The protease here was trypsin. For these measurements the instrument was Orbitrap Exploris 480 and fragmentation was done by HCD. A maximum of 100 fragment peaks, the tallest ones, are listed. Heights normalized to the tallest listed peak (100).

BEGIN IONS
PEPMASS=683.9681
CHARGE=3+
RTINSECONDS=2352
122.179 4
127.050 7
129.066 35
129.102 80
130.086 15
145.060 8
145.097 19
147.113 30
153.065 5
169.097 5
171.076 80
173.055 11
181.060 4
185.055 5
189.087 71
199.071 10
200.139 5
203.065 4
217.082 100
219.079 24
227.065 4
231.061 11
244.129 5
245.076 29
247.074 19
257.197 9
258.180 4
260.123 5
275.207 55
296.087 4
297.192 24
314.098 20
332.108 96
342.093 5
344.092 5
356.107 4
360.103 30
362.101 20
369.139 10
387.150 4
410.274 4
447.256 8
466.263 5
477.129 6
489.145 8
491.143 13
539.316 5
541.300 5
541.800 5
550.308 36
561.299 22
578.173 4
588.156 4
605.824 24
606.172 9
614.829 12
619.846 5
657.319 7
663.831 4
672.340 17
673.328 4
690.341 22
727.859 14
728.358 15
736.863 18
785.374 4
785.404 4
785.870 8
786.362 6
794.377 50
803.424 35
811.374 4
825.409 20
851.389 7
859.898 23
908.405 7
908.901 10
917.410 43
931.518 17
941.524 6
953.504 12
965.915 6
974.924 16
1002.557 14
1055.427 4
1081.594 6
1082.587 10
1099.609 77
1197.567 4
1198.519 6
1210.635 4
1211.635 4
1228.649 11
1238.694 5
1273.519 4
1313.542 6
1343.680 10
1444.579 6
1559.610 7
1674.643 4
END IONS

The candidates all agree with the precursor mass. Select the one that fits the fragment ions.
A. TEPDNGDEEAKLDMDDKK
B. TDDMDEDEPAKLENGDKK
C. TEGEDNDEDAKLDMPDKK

The peptide is TDDMDEDEPAKLENGDKK (B).

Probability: 99%
Ions assigned:
y1-H2O 129.102
y1-NH3 130.086
internal-GD-CO 145.060
y1 147.113
internal-PA 169.097
internal-GD 173.055
a2 189.087
b2-H2O 199.071
internal-AK 200.139
internal-DD-CO 203.065
b2 217.082
internal-DM-CO 219.079
internal-DE-H2O 227.065
internal-DD 231.061
internal-DK 244.129
internal-DE 245.076
internal-DM 247.074
y2-H2O 257.197
y2-NH3 258.180
y2 275.207
internal-PAK 297.192
b3-H2O 314.098
b3 332.108
internal-DED-H2O 342.093
internal-DED 360.103
internal-DDM 362.101
internal-PAKL 410.274
y4 447.256
y8^2 466.263
internal-DDMD 477.129
internal-DEDE 489.145
internal-DMDE 491.143
internal-PAKLE 539.316
y10-H2O^2 541.300
y10-NH3^2 541.800
y10^2 550.308
y5 561.299
b5 578.173
y11-H2O^2 605.824
y11^2 614.829
y12-NH3^2 663.831
y12^2 672.340
y6 690.341
y13-H2O^2 727.859
y13-H2O^2 13C 728.358
y13^2 736.863
y14-H2O^2 785.374
y14-NH3^2 785.870
y14^2 794.377
y7 803.424
y15-NH3^2 851.389
y15^2 859.898
y16-H2O^2 908.405
y16-NH3^2 908.901
y16^2 917.410
y8 931.518
y17-H2O^2 965.915
y17^2 974.924
y9 1002.557
y10-H2O 1081.594
y10-NH3 1082.587
y10 1099.609
y11-H2O 1210.635
y11-NH3 1211.635
y11 1228.649
y12 1343.680